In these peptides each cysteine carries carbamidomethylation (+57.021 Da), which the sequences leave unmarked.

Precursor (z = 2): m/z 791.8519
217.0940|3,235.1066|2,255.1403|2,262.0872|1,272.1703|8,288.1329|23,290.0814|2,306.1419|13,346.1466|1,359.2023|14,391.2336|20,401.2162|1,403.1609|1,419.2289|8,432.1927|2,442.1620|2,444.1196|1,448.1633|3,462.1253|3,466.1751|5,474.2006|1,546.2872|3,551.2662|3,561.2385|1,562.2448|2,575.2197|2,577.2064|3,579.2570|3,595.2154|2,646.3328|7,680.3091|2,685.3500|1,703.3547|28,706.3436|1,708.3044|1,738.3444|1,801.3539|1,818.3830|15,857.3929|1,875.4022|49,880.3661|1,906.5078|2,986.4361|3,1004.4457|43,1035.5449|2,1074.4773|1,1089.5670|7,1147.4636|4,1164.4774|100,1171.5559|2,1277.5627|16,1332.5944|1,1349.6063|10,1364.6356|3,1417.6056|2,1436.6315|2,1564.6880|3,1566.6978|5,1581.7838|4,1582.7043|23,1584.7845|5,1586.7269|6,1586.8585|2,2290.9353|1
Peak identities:
272.17 → y2+
359.20 → y3+
646.33 → y5+
703.35 → y6+
818.38 → y7+
875.40 → y8+
1004.45 → y9+
1164.48 → y10+
1277.56 → y11+
235.11 → b2+
306.14 → b3+
419.23 → b4+
579.26 → b5+
708.30 → b6+
685.35 → y6-H2O+
801.35 → y7-NH3+
857.39 → y8-H2O+
986.44 → y9-H2O+
1147.46 → y10-NH3+
1417.61 → y13-H2O+
217.09 → b2-H2O+
288.13 → b3-H2O+
401.22 → b4-H2O+
391.23 → a4+
551.27 → a5+
680.31 → a6+
1582.70 → precursor+
262.09 → internal CQ(deam)-CO
290.08 → internal CQ(deam)
432.19 → internal SAIC
474.20 → internal AICQ(deam)
First choice: FSAICQ(deam)GDGTWSPR (99%)
Mass error: +0.7 ppm | Share of listed intensity explained: 82% | Cleavages seen: 10 of 13 | Order not shown by the fragments: F1-S2, T10-W11, P13-R14

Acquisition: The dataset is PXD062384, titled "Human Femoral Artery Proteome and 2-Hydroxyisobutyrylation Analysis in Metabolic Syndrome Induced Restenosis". Sample source (organism): Homo sapiens. The digesting enzyme was trypsin. Mass spectrometer: timsTOF Pro. Fragment peaks have been charge-reduced to 1+ wherever their charge could be determined.